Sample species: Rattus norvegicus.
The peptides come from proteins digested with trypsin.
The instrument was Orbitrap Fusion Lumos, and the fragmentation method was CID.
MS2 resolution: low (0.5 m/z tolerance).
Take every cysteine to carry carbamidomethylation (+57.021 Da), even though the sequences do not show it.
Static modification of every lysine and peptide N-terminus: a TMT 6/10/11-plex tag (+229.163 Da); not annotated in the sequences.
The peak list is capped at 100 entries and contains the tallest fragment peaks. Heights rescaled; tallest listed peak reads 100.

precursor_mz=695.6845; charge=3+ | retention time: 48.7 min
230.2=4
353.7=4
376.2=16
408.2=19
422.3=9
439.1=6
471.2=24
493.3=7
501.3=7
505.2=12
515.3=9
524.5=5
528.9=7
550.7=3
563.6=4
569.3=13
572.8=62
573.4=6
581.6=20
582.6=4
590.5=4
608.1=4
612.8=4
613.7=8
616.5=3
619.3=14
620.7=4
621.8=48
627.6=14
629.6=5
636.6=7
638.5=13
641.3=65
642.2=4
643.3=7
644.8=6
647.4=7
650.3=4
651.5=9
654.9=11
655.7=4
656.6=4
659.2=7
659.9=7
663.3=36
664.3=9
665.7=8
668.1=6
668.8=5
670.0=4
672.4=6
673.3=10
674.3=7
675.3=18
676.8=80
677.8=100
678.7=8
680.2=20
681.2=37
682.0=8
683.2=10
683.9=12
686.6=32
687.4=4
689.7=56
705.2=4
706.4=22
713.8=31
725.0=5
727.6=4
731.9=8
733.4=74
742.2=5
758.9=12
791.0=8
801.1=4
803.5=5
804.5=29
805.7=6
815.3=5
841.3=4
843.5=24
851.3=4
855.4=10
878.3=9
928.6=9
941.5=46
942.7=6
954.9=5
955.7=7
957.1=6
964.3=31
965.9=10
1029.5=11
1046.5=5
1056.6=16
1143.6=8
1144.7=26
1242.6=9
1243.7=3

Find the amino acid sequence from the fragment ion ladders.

The precursor has m/z 695.6845 and charge 3+, which gives a neutral mass of 2084.032 Da.

In the y series, reading runs from the C-terminus and begins at water plus a proton (19.018):
y1 376.2: +357.2 = K(+229.16)
y2 505.2: +129.0 = E
y3 619.3: +114.1 = N
y? 733.4: +114.1 = a gap consistent with N, or G + G
y? 804.5: +71.1 = A
y? 941.5: +137.0 = H
y? 1056.6: +115.1 = D
y? 1242.6: +186.0 = W
Taking the last y ion from MH+ leaves 842.4 = residues not identified by this step

b ions in order from the N-terminus, measured from a proton (1.007):
b? 569.3: +568.3 = residues not identified by this step
b? 706.4: +137.1 = H
b? 843.5: +137.1 = H
b? 1029.5: +186.0 = W

Partial sequence: (568.3 Da)HHWDHA(114.1 Da)NEK.

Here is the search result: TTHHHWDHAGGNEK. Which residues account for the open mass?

Gap 568.3 -> [+229.1629]-TTH (568.317)
Gap 114.1 -> GG (114.043)
Its calculated mass is 2084.034 Da, and the precursor gives 2084.032.

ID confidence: firm, 99%
Interpreted peaks: 376.2 [y1], 505.2 [y2], 619.3 [y3], 733.4 [y5], 804.5 [y6], 941.5 [y7], 471.2 [y7^2], 1056.6 [y8], 528.9 [y8^2], 1242.6 [y9], 621.8 [y9^2], 758.9 [y11^2], 878.3 [y13^2], 569.3 [b3], 706.4 [b4], 353.7 [b4^2], 843.5 [b5], 422.3 [b5^2], 1029.5 [b6], 515.3 [b6^2], 572.8 [b7^2], 641.3 [b8^2], 676.8 [b9^2], 791.0 [b12^2], 855.4 [b13^2], 689.7 [precursor-18^3], 942.7 [y7 13C], 1243.7 [y9 13C]